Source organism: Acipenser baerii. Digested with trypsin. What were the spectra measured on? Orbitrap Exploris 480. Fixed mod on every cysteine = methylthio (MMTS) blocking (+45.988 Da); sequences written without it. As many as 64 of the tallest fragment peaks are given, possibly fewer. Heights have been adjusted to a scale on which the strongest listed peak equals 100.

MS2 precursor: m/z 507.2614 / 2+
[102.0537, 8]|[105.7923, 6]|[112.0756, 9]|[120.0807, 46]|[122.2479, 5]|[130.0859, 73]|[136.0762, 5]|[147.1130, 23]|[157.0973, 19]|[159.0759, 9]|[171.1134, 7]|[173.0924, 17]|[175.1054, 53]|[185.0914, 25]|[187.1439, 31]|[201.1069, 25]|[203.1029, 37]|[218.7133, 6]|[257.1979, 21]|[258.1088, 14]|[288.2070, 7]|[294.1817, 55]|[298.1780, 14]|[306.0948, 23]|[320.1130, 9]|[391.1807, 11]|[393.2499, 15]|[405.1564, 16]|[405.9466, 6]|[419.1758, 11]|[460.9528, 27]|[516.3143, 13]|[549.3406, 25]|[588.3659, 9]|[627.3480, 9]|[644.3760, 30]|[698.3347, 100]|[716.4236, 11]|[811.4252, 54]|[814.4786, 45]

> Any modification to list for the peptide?
Nope.

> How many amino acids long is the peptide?
Residues: 9.

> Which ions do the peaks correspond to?
m/z 147.11: y1 +K
m/z 294.18: y2 +F
m/z 393.25: y3 +V
m/z 549.34: y5 +GV
m/z 698.33: y6 +C
m/z 811.43: y7 +I
m/z 203.10: b2 +TT
m/z 130.09: y1-NH3
m/z 185.09: b2-H2O
m/z 298.18: b3-H2O
m/z 175.11: a2
m/z 157.10: GV internal
m/z 306.09: CGV internal
m/z 320.11: ICG internal
m/z 419.18: ICGV internal
m/z 120.08: immonium F

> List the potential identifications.
TTICGVVFK, probability 0.99